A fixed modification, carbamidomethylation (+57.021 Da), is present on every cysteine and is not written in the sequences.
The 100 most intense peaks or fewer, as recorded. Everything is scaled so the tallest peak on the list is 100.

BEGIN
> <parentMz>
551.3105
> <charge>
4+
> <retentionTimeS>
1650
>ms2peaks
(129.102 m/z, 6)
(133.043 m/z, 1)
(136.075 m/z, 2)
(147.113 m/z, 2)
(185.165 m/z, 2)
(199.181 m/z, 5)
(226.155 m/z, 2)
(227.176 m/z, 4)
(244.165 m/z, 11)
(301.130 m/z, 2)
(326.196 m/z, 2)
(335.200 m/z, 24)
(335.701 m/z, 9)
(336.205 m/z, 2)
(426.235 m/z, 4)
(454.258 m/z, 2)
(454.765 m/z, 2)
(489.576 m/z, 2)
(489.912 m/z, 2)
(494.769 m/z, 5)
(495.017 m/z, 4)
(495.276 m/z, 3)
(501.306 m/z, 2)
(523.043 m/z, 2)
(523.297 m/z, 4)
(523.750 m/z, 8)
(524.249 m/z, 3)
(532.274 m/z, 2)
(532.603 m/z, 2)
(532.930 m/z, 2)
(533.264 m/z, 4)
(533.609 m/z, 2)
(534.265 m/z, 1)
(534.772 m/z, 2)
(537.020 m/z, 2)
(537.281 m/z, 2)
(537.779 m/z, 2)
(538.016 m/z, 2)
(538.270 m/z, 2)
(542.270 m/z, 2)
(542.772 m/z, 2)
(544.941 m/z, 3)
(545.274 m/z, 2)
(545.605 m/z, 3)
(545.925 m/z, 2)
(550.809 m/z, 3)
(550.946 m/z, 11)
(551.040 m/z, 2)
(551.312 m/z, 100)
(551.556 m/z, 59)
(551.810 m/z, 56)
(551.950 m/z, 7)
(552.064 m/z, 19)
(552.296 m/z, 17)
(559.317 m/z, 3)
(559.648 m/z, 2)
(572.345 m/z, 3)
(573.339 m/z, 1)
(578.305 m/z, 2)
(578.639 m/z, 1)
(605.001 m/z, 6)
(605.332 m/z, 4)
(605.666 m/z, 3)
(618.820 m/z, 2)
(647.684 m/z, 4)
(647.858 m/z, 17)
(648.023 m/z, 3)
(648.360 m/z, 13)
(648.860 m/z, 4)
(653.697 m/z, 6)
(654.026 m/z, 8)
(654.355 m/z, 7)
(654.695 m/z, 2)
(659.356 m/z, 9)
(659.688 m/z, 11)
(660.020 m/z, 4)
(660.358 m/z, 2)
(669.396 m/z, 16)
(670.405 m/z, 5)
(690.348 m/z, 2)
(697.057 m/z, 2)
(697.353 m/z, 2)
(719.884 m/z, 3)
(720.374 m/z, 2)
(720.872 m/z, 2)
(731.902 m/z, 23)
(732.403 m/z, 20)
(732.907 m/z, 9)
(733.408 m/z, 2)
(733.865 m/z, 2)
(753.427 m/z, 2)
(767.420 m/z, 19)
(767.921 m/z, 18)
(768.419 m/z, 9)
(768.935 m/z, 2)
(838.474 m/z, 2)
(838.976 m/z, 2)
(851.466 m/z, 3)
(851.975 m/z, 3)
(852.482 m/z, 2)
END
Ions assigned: 147.113 -> y_1 +K; 244.165 -> y_2 +P; 501.306 -> y_4 +KE; 572.345 -> y_5 +A; 669.396 -> y_6 +P; 335.200 -> y_6(2+); 454.765 -> y_9(2+) +PAA; 838.474 -> y_16(2+); 559.317 -> y_16(3+); 605.001 -> y_17(3+) +H; 659.356 -> y_18(3+) +Y; 494.769 -> y_18(4+); 697.057 -> y_19(3+) +L; 523.043 -> y_19(4+); 227.176 -> b_2 +LL; 647.858 -> b_11(2+); 731.902 -> b_13(2+) +PA; 767.420 -> b_14(2+) +A; 851.466 -> b_16(2+) +PA; 653.697 -> b_18(3+) +KE; 129.102 -> y_1-18; 226.155 -> y_2-18; 326.196 -> y_6-18(2+); 199.181 -> a_2; 551.312 -> precursor(4+); 301.130 -> internal YH; 426.235 -> internal PAKE; 136.075 -> immonium Y; 335.701 -> y_6(2+)+i; 336.205 -> y_6(2+)+2i; 495.017 -> y_18(4+)+i; 523.297 -> y_19(4+)+i; 559.648 -> y_16(3+)+i; 605.332 -> y_17(3+)+i; 605.666 -> y_17(3+)+2i; 648.360 -> b_11(2+)+i; 648.860 -> b_11(2+)+2i; 654.026 -> b_18(3+)+i; 654.355 -> b_18(3+)+2i; 654.695 -> b_18(3+)+3i; 659.688 -> y_18(3+)+i; 660.020 -> y_18(3+)+2i; 660.358 -> y_18(3+)+3i; 670.405 -> y_6+i; 732.403 -> b_13(2+)+i; 732.907 -> b_13(2+)+2i; 733.408 -> b_13(2+)+3i; 767.921 -> b_14(2+)+i; 768.419 -> b_14(2+)+2i; 838.976 -> y_16(2+)+i
Best hit: LLYHFQRPPAAPAAPAKEPK
Reliability: 0.99
Formula: C104H160N28O25
Mass error: +0.9 ppm
Intensity explained: 62%
Cleavages seen: 11 of 19
Order not fixed by the main ion series: F5-A11, P12-A13, K17-E18

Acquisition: The fragments were produced by HCD. Source: synthetic peptides.